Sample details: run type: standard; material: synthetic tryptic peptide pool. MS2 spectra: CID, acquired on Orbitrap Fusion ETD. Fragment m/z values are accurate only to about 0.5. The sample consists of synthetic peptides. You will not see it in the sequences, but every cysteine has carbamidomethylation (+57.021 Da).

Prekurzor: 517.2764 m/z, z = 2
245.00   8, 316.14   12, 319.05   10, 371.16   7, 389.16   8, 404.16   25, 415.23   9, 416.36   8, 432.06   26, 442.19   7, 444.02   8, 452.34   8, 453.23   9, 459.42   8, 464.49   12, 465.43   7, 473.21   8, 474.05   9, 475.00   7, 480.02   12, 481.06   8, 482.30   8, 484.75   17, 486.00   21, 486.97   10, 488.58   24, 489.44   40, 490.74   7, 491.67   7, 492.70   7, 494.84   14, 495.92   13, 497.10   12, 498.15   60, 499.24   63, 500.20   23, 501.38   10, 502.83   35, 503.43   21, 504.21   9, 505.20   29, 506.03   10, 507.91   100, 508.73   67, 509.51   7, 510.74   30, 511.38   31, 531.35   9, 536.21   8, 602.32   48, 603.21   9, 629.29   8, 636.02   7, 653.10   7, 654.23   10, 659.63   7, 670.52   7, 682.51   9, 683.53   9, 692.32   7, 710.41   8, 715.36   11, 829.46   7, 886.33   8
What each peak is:
389.16 → y(3)
602.32 → y(5)
715.36 → y(6)
829.46 → y(7)
886.33 → y(8)
319.05 → b(3)
432.06 → b(4)
531.35 → b(5)
371.16 → y(3)-H2O
415.23 → b(4)-NH3 or y(7)^2
507.91 → parent-H2O^2
603.21 → y(5) 13C
Assignment: FGNIVNQNK (confidence 99%)
Modifications: none
Calculated monoisotopic mass: 1032.5352 Da
Precursor mass error: +2.9 ppm
Explained intensity: 24%
Bond coverage: 6 of 8
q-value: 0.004
Termini: one end was not made by the enzyme
Stretches of unproven order: Q7-K9